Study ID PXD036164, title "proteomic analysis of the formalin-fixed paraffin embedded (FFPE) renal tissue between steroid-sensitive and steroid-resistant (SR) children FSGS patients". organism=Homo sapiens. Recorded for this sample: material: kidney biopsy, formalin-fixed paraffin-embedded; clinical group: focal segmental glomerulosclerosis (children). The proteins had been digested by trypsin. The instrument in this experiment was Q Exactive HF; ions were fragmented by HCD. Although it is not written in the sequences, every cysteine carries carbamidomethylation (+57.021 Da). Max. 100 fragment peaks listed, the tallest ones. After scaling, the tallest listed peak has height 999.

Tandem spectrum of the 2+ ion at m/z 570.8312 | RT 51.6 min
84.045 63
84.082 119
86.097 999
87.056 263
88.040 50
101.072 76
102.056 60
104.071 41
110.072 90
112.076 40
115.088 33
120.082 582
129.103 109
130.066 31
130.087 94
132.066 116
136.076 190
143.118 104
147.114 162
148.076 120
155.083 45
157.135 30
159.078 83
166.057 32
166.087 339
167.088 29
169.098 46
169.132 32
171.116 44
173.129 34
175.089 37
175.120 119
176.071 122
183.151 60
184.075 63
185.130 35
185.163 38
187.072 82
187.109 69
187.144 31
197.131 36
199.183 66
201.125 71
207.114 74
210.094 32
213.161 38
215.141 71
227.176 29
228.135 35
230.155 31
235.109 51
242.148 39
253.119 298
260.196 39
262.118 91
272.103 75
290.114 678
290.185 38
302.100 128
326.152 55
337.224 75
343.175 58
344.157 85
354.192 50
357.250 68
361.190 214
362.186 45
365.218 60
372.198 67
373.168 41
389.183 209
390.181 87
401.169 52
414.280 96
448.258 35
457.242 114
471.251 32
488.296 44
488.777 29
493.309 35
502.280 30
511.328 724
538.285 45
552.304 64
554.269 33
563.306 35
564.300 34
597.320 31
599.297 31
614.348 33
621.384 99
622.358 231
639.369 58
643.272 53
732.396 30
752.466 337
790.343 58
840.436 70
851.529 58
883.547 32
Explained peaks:
m/z 147.114: y1 +K
m/z 260.196: y2 +I
m/z 357.250: y3 +P
m/z 511.328: y5 +PG
m/z 752.466: y7 +IQ
m/z 851.529: y8 +V
m/z 176.071: b1 +[+27.9949]-F
m/z 290.114: b2 +N
m/z 389.183: b3 +V
m/z 129.103: y1-H2O
m/z 130.087: y1-NH3
m/z 622.358: y6-NH3
m/z 272.103: b2-H2O
m/z 148.076: a1
m/z 262.118: a2
m/z 361.190: a3
m/z 155.083: internal PG
m/z 185.163: internal VI-CO
m/z 213.161: internal VI
m/z 242.148: internal IQ
m/z 365.218: internal PGPI
m/z 84.045: imm. Q-NH3
m/z 84.082: imm. K-NH3
m/z 86.097: imm. L/I
m/z 87.056: imm. N
m/z 101.072: imm. Q
m/z 120.082: imm. F
Candidate: [+27.9949]-FNVIQPGPIK
Conf.: probable, 90%
Formula: C54H85N13O14 | Monoisotopic mass: 1139.6339 Da | Precursor mass error: +12.2 ppm | Intensity explained: 55% | Organism: Homo sapiens | Observed mass: 1139.648 Da